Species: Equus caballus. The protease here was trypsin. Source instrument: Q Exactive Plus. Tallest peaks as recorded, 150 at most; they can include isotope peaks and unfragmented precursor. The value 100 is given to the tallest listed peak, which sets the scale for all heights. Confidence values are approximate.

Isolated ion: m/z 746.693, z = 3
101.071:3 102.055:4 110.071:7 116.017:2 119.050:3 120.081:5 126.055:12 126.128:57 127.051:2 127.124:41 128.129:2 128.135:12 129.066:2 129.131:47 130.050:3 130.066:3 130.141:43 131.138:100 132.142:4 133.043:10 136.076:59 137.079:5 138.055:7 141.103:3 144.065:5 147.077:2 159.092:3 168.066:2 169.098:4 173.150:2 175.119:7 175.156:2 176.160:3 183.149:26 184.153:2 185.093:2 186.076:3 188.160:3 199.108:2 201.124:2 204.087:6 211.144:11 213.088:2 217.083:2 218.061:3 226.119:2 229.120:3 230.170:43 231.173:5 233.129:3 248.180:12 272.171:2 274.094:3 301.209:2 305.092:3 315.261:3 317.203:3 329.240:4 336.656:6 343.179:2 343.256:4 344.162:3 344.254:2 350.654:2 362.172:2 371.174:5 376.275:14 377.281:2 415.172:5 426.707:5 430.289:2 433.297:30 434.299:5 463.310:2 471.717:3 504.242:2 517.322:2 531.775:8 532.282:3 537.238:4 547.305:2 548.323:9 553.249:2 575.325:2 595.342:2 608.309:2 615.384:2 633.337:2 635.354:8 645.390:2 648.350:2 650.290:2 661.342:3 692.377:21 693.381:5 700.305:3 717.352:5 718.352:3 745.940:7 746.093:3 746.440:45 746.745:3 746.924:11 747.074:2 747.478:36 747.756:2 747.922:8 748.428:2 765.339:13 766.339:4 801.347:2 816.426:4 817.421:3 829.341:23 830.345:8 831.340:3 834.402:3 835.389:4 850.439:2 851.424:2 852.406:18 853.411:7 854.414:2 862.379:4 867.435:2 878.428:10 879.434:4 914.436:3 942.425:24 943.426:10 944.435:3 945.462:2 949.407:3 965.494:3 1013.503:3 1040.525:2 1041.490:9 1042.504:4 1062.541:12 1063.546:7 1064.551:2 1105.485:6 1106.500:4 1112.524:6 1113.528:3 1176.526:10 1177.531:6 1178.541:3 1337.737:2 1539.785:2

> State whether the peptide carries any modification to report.
Yes. Reportable: a TMT 6/10/11-plex tag on the N-terminus, oxidation on M1, carbamidomethylation on C2, carbamidomethylation on C10 and a TMT 6/10/11-plex tag on K15.

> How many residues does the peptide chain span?
It contains 15 residues.

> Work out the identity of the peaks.
  376.275 y1
  433.297 y2
  548.323 y3
  635.354 y4
  692.377 y5
  852.406 y6
  426.707 y6++
  965.494 y7
  1062.541 y8
  531.775 y8++
  851.424 y13++
  537.238 b2
  700.305 b3
  829.341 b4
  942.425 b5
  1105.485 b6
  1176.526 b7
  834.402 y6-H2O
  765.339 b4-CH4SO
  878.428 b5-CH4SO
  1041.490 b6-CH4SO
  1112.524 b7-CH4SO
  801.347 a4
  914.436 a5
  141.103 int AP-CO
  169.098 int AP
  183.149 int PI-CO
  211.144 int PI
  218.061 int C[Carbamidomethyl]G
  305.092 int C[Carbamidomethyl]GS
  371.174 int PIC[Carbamidomethyl]
  102.055 Imm-E
  133.043 Imm-C(cam)
  136.076 Imm-Y
  230.170 intact tag
  126.128 tag reporter
  127.124 tag reporter
  128.129 tag reporter
  128.135 tag reporter
  129.131 tag reporter
  130.141 tag reporter
  131.138 tag reporter
  132.142 tag reporter isotope
  137.079 Imm-Y isotope
  184.153 int PI-CO isotope
  231.173 intact tag isotope
  377.281 y1 isotope
  434.299 y2 isotope
  532.282 y8++ isotope
  693.381 y5 isotope
  766.339 b4-CH4SO isotope
  830.345 b4 isotope
  853.411 y6 isotope
  854.414 y6 2nd isotope
  879.434 b5-CH4SO isotope
  943.426 b5 isotope
  944.435 b5 2nd isotope
  1063.546 y8 isotope
  1064.551 y8 2nd isotope
  1113.528 b7-CH4SO isotope
  1177.531 b7 isotope
  1178.541 b7 2nd isotope

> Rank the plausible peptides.
[TMT6plex]-M[Oxidation]C[Carbamidomethyl]YEIYAPIC[Carbamidomethyl]GSDGK[TMT6plex]
Reliability: 0.99
Close rivals: none